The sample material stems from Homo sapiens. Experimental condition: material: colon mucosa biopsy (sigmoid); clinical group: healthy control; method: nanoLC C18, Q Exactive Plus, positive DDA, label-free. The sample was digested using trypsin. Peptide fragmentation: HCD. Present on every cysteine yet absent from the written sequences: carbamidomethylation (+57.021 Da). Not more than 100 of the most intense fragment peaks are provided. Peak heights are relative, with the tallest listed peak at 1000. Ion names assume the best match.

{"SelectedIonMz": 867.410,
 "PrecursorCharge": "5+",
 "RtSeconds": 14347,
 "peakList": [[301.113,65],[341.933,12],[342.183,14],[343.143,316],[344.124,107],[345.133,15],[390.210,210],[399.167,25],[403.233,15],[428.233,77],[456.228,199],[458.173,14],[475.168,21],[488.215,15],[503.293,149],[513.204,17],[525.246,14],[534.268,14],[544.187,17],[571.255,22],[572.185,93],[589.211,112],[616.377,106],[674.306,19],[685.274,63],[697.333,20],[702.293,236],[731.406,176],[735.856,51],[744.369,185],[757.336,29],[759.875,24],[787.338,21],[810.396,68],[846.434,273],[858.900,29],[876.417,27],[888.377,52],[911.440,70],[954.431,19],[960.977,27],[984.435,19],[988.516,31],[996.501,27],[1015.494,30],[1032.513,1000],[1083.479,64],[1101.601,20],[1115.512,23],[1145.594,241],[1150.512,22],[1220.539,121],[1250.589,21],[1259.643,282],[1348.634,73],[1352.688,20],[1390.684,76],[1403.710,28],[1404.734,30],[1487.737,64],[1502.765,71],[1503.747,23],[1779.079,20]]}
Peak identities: 301.113: b3; 403.233: y3; 534.268: y4; 697.333: y5; 759.875: y12^2; 810.396: y13^2; 911.440: y15^2; 954.431: y7; 960.977: y16^2; 984.435: b17-NH3^2; 996.501: y17^2; 1083.479: y8; 1220.539: y9; 1348.634: y10
Interpretation: GQDMETEAHQNKLEEMINELAVAMTAVKHEQEYMEVR with an M+1 precursor - good
Intensity explained: 12%
Source protein: Transmembrane emp24 domain-containing protein 2 (TMED2, Q15363)
Protein positions: 118-154
Measured neutral mass: 4332.014 Da (M+1 peak)
Order taken from the database: G1-D3, M4-L20, A23-M24, A26-V27, Q31-E32, E35-R37